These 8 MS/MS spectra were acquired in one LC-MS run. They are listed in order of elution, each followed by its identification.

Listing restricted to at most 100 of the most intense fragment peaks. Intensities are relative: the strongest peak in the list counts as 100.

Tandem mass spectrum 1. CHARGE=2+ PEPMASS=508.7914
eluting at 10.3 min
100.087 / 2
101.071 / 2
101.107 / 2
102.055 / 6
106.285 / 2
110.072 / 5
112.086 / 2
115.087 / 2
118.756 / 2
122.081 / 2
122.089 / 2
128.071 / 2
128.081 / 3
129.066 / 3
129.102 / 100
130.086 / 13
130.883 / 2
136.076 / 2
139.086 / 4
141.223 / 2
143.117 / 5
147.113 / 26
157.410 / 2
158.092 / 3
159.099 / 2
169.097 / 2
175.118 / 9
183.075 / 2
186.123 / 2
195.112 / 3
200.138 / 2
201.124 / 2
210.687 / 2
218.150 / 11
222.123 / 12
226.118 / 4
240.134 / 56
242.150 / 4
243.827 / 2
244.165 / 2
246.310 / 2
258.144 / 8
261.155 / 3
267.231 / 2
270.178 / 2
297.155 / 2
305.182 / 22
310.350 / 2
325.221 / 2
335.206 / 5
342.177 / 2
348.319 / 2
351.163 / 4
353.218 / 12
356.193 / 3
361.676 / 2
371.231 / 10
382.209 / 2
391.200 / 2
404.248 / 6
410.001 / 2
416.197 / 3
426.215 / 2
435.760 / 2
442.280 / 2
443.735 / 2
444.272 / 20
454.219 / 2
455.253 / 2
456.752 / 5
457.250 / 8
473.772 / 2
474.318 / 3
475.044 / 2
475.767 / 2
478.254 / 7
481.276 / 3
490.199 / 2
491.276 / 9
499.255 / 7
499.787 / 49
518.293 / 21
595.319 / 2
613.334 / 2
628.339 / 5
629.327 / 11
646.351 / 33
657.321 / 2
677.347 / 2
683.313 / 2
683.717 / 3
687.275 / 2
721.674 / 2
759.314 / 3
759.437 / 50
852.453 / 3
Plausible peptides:
  EKIQNVSAK | 99%
Mods: none
Calculated mass: 1015.5662 Da
Intensity explained: 71%
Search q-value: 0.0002
Peak labels:
147.113 → y1
218.150 → y2
305.182 → y3
404.248 → y4
518.293 → y5
646.351 → y6
759.437 → y7
444.272 → y8^2+
258.144 → b2
371.231 → b3
613.334 → b5
129.102 → y1-H2O
130.086 → y1-NH3
200.138 → y2-H2O
201.124 → y2-NH3
628.339 → y6-H2O
629.327 → y6-NH3
435.760 → y8-NH3^2+
240.134 → b2-H2O
353.218 → b3-H2O
481.276 → b4-H2O
595.319 → b5-H2O
852.453 → b8-H2O
102.055 → a1
499.787 → parent-H2O^2+
242.150 → internal IQ
342.177 → internal QNV
356.193 → internal IQN
101.071 → immonium Q
101.107 → immonium K

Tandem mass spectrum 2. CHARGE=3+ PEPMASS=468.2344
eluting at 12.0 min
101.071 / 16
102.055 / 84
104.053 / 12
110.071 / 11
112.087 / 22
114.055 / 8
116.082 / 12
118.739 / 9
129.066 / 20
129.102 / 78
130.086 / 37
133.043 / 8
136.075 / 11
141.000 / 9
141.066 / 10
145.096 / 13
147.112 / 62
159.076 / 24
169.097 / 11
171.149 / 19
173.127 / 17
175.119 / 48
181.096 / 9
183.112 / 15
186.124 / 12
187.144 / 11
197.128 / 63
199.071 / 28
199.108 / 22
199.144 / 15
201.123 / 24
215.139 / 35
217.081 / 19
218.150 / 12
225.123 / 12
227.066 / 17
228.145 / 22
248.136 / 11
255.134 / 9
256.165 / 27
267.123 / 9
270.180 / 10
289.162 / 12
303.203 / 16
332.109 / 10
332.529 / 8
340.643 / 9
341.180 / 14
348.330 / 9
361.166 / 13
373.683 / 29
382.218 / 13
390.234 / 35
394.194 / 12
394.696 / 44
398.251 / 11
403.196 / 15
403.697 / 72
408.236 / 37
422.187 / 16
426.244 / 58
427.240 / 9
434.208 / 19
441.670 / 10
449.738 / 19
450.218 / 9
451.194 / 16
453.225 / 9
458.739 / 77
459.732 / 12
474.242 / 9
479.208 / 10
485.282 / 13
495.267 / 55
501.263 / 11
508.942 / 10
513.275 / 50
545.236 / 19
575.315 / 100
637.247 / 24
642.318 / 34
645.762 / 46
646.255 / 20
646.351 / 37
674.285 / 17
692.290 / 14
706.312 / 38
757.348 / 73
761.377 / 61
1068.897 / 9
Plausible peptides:
  RAPTSEDAGQSGVK | 99%
Mods: none
Calculated mass: 1401.6848 Da
Intensity explained: 43%
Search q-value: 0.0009
Peak labels:
147.112 → y1
303.203 → y3
390.234 → y4
575.315 → y6
646.351 → y7
761.377 → y8
228.145 → b2
426.244 → b4
513.275 → b5
642.318 → b6
757.348 → b7
129.102 → y1-H2O
130.086 → y1-NH3
501.263 → y5-NH3
408.236 → b4-H2O
495.267 → b5-H2O
248.136 → b5-H2O^2+
398.251 → a4
485.282 → a5
332.109 → internal SED
101.071 → immonium Q
102.055 → immonium E
112.087 → immonium R-NH3

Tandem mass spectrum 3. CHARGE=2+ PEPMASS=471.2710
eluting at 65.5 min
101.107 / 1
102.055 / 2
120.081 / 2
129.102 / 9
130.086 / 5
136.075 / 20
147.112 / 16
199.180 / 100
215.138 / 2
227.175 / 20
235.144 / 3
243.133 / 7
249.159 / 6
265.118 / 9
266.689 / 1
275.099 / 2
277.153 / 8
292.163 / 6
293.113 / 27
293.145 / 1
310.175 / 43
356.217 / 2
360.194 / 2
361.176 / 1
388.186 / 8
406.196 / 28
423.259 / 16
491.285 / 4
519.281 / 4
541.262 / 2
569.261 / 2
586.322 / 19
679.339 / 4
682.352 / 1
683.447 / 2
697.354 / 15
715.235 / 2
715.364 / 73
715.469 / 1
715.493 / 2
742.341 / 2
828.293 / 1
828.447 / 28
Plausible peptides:
  LIEYLYK | 99%
Mods: none
Calculated mass: 940.5270 Da
Intensity explained: 94%
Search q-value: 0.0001
Peak labels:
147.112 → y1
310.175 → y2
423.259 → y3
586.322 → y4
715.364 → y5
828.447 → y6
227.175 → b2
356.217 → b3
519.281 → b4
129.102 → y1-H2O
130.086 → y1-NH3
292.163 → y2-H2O
697.354 → y5-H2O
199.180 → a2
491.285 → a4
215.138 → internal IE-CO
243.133 → internal IE
249.159 → internal YL-CO
265.118 → internal EY-CO
277.153 → internal YL
293.113 → internal EY
388.186 → internal IEY-H2O
406.196 → internal IEY
569.261 → internal EYLY
101.107 → immonium K
102.055 → immonium E
136.075 → immonium Y

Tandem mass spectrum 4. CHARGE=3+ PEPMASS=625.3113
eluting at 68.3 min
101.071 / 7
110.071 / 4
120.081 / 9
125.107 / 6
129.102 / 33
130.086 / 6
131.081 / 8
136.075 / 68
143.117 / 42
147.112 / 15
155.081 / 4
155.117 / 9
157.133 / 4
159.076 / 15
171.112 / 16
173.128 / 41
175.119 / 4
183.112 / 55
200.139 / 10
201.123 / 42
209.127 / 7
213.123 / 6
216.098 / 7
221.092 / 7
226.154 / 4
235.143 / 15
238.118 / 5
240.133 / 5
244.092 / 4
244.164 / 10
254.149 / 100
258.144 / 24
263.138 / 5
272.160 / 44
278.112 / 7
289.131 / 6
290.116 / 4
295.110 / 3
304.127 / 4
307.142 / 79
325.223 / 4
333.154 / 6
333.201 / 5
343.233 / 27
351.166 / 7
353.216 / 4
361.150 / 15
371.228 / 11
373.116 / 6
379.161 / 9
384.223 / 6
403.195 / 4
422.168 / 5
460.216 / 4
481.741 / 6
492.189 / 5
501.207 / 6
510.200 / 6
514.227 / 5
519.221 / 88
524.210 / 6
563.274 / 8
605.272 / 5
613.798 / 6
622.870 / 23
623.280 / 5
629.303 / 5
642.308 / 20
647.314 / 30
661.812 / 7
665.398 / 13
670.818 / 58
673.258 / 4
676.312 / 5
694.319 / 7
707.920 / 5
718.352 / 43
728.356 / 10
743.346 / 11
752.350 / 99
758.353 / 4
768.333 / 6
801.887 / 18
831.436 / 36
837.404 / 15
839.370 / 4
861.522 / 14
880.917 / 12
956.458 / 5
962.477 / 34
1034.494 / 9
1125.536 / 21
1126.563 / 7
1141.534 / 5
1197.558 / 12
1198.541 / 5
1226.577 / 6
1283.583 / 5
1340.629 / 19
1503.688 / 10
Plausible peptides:
  LSAVYGGTYMLAKPDC(cam)K | 99%
Mods: carbamidomethylation on C16
Calculated mass: 1872.9114 Da
Intensity explained: 82%
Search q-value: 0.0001
Peak labels:
147.112 → y1
307.142 → y2
422.168 → y3
519.221 → y4
647.314 → y5
718.352 → y6
831.436 → y7
962.477 → y8
481.741 → y8^2+
1125.536 → y9
563.274 → y9^2+
1226.577 → y10
613.798 → y10^2+
642.308 → y11^2+
1340.629 → y12
670.818 → y12^2+
1503.688 → y13
752.350 → y13^2+
801.887 → y14^2+
837.404 → y15^2+
880.917 → y16^2+
201.123 → b2
272.160 → b3
371.228 → b4
129.102 → y1-H2O
130.086 → y1-NH3
289.131 → y2-H2O
290.116 → y2-NH3
501.207 → y4-H2O
629.303 → y5-H2O
351.166 → y6-NH3^2+
661.812 → y12-H2O^2+
743.346 → y13-H2O^2+
183.112 → b2-H2O
254.149 → b3-H2O
353.216 → b4-H2O
173.128 → a2
244.164 → a3
343.233 → a4
131.081 → internal SA-CO
143.117 → internal AV-CO
159.076 → internal SA
171.112 → internal AV
200.139 → internal AK
216.098 → internal GGT
221.092 → internal YG
226.154 → internal KP
235.143 → internal VY-CO
240.133 → internal SAV-H2O
258.144 → internal SAV
263.138 → internal VY
278.112 → internal YGG
295.110 → internal YM
373.116 → internal PDC(cam)
379.161 → internal YGGT
136.075 → immonium Y

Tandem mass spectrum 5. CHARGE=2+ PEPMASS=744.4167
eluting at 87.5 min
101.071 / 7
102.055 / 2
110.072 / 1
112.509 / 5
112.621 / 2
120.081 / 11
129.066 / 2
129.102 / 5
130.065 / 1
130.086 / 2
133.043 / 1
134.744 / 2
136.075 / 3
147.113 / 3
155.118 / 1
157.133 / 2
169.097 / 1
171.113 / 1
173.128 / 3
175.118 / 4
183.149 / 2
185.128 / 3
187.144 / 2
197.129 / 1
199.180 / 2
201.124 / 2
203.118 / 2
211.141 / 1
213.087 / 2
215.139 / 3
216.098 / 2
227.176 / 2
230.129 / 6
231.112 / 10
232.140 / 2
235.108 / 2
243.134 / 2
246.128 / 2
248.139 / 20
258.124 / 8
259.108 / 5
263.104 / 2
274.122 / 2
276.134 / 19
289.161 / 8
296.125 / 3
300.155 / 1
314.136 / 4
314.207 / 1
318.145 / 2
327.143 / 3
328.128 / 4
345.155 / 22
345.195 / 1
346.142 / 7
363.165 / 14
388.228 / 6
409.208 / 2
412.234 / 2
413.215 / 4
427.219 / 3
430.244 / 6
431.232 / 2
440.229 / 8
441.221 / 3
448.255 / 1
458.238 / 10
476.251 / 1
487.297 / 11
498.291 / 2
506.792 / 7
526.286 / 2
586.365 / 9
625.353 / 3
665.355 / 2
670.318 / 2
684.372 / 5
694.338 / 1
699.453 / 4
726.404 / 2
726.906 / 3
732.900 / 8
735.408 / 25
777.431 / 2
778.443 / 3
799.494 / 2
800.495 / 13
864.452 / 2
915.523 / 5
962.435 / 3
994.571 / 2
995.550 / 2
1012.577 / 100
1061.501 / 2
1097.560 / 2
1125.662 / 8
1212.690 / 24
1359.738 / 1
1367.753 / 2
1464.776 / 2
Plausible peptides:
  QFSLPDTLVVVGGR | 99%
Mods: none
Calculated mass: 1486.8144 Da
Intensity explained: 73%
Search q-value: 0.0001
Peak labels:
175.118 → y1
232.140 → y2
289.161 → y3
388.228 → y4
487.297 → y5
586.365 → y6
699.453 → y7
800.495 → y8
915.523 → y9
1012.577 → y10
506.792 → y10^2+
1125.662 → y11
1212.690 → y12
276.134 → b2
363.165 → b3
476.251 → b4
994.571 → y10-H2O
995.550 → y10-NH3
258.124 → b2-H2O
259.108 → b2-NH3
345.155 → b3-H2O
346.142 → b3-NH3
458.238 → b4-H2O
670.318 → b6-H2O
101.071 → a1
248.139 → a2
448.255 → a4
735.408 → parent-H2O^2+
173.128 → internal SL-CO
183.149 → internal LP-CO
187.144 → internal TL-CO
197.129 → internal TL-H2O
201.124 → internal SL
211.141 → internal LP
213.087 → internal PD
215.139 → internal TL
235.108 → internal FS
296.125 → internal PDT-H2O
314.136 → internal PDT
314.207 → internal TLV
427.219 → internal LPDT
526.286 → internal PDTLV
625.353 → internal PDTLVV
120.081 → immonium F

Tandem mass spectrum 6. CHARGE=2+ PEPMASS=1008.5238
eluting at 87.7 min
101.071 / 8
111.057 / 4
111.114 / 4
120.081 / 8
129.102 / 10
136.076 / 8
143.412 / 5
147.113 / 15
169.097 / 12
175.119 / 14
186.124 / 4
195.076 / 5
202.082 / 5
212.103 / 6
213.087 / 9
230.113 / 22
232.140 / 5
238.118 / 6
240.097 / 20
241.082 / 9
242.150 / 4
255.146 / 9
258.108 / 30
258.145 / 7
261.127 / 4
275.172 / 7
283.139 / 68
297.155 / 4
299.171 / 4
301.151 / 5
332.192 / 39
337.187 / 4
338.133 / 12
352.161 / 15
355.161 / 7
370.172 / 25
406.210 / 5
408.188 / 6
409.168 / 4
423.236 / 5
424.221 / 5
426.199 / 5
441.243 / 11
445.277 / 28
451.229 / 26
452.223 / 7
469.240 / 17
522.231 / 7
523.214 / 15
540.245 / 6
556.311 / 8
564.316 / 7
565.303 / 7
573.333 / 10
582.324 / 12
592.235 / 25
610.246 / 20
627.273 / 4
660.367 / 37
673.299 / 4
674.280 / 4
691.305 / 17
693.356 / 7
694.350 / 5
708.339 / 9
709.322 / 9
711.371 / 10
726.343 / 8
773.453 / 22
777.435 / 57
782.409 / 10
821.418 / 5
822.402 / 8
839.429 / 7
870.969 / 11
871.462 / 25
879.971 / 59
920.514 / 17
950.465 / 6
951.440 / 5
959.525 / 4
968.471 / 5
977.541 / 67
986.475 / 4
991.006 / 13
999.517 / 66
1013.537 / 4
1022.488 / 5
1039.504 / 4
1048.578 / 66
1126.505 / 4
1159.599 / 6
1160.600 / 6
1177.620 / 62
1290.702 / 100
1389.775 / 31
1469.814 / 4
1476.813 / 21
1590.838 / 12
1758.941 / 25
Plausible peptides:
  QEPANSVLEAGFLSQLGQK | 99%
Mods: none
Calculated mass: 2015.0324 Da
Intensity explained: 77%
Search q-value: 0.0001
Peak labels:
147.113 → y1
275.172 → y2
332.192 → y3
445.277 → y4
573.333 → y5
660.367 → y6
773.453 → y7
920.514 → y8
977.541 → y9
1048.578 → y10
1177.620 → y11
1290.702 → y12
1389.775 → y13
1476.813 → y14
1590.838 → y15
1758.941 → y17
879.971 → y17^2+
258.108 → b2
355.161 → b3
426.199 → b4
540.245 → b5
627.273 → b6
726.343 → b7
839.429 → b8
968.471 → b9
1039.504 → b10
129.102 → y1-H2O
258.145 → y2-NH3
556.311 → y5-NH3
959.525 → y9-H2O
1159.599 → y11-H2O
1160.600 → y11-NH3
870.969 → y17-H2O^2+
871.462 → y17-NH3^2+
240.097 → b2-H2O
241.082 → b2-NH3
338.133 → b3-NH3
408.188 → b4-H2O
409.168 → b4-NH3
522.231 → b5-H2O
523.214 → b5-NH3
610.246 → b6-NH3
708.339 → b7-H2O
709.322 → b7-NH3
821.418 → b8-H2O
822.402 → b8-NH3
950.465 → b9-H2O
951.440 → b9-NH3
1022.488 → b10-NH3
101.071 → a1
230.113 → a2
999.517 → parent-H2O^2+
169.097 → internal PA
202.082 → internal NS
242.150 → internal QL
283.139 → internal PAN
299.171 → internal QLG
301.151 → internal NSV
370.172 → internal PANS
469.240 → internal PANSV
582.324 → internal PANSVL
120.081 → immonium F

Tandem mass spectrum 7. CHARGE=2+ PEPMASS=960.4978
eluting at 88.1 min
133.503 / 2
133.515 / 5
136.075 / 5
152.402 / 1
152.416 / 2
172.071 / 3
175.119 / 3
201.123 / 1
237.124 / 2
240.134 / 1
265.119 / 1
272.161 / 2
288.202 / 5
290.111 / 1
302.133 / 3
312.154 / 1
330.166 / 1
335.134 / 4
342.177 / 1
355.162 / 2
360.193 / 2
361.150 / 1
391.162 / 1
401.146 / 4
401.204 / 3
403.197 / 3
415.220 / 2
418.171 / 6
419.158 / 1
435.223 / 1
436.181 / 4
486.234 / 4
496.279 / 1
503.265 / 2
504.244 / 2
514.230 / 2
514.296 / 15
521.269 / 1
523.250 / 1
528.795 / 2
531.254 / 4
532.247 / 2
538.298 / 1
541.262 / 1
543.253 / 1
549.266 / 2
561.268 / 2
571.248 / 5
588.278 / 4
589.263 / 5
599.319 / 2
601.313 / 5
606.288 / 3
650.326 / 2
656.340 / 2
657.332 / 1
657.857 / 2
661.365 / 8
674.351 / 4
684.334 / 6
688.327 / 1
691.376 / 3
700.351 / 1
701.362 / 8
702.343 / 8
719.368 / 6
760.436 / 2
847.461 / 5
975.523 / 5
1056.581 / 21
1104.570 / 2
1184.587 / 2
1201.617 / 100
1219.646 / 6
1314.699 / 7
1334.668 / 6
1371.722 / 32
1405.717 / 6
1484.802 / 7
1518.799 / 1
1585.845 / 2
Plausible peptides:
  GNYTLGLPEQSVFPEIR | 99%
Mods: none
Calculated mass: 1918.9789 Da
Intensity explained: 71%
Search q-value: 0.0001
Peak labels:
175.119 → y1
288.202 → y2
514.296 → y4
661.365 → y5
760.436 → y6
847.461 → y7
975.523 → y8
1104.570 → y9
1201.617 → y10
601.313 → y10^2+
1314.699 → y11
657.857 → y11^2+
1371.722 → y12
1484.802 → y13
1585.845 → y14
172.071 → b2
335.134 → b3
436.181 → b4
549.266 → b5
606.288 → b6
719.368 → b7
1184.587 → y10-NH3
418.171 → b4-H2O
419.158 → b4-NH3
531.254 → b5-H2O
588.278 → b6-H2O
589.263 → b6-NH3
701.362 → b7-H2O
702.343 → b7-NH3
521.269 → a5
691.376 → a7
237.124 → internal YT-CO
265.119 → internal YT
272.161 → internal TLG
355.162 → internal PEQ
435.223 → internal YTLG
541.262 → internal PEQSV
688.327 → internal PEQSVF
136.075 → immonium Y

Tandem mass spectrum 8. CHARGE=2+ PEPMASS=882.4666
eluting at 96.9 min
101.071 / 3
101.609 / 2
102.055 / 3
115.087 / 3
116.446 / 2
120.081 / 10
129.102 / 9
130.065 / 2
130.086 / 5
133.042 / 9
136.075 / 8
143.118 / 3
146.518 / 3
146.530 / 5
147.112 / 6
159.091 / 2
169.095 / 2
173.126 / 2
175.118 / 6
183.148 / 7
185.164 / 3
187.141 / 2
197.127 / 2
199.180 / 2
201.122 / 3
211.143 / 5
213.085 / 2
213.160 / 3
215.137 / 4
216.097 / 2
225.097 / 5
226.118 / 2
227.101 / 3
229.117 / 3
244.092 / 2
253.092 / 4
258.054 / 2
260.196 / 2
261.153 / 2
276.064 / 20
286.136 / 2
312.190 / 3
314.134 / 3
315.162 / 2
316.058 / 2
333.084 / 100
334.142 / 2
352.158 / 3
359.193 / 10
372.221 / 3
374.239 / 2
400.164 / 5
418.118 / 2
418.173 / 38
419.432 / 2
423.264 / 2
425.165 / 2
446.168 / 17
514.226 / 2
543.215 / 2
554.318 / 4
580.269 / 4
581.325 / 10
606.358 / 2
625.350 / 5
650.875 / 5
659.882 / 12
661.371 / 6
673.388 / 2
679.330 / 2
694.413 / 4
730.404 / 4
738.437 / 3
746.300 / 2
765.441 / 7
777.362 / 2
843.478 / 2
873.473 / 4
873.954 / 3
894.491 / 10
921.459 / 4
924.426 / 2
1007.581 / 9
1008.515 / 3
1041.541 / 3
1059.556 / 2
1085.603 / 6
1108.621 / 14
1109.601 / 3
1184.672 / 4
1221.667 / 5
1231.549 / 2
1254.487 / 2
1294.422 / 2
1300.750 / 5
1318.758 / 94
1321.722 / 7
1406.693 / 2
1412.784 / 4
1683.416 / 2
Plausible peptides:
  C(cam)DGLPLTLEAIGTYLK | 99%
Mods: carbamidomethylation on C1
Calculated mass: 1762.9175 Da
Intensity explained: 67%
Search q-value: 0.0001
Peak labels:
147.112 → y1
260.196 → y2
581.325 → y5
694.413 → y6
765.441 → y7
894.491 → y8
1007.581 → y9
1108.621 → y10
1318.758 → y12
659.882 → y12^2+
276.064 → b2
333.084 → b3
446.168 → b4
543.215 → b5
129.102 → y1-H2O
130.086 → y1-NH3
1300.750 → y12-H2O
650.875 → y12-H2O^2+
258.054 → b2-H2O
133.042 → a1
418.173 → a4
873.954 → parent-NH3^2+
183.148 → internal LP-CO
187.141 → internal LT-CO
197.127 → internal LT-H2O
211.143 → internal LP
215.137 → internal LT
286.136 → internal DGL
312.190 → internal PLT
554.318 → internal PLTLE
625.350 → internal PLTLEA
102.055 → immonium E
136.075 → immonium Y

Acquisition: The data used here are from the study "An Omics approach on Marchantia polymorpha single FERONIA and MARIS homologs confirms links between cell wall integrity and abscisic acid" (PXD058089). Derived from Marchantia polymorpha. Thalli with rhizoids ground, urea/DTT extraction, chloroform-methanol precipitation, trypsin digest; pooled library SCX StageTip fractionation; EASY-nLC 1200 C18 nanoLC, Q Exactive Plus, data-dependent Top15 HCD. The sample: run type: fraction series; material: thallus with rhizoids; pooled conditions: Tak-1, Tak-2, Mpfer-1, Mpmri-1; extract: strong cation exchange fractionation; fraction: SCX fraction 7. The protease here was trypsin. Which instrument and fragmentation? Q Exactive Plus and HCD.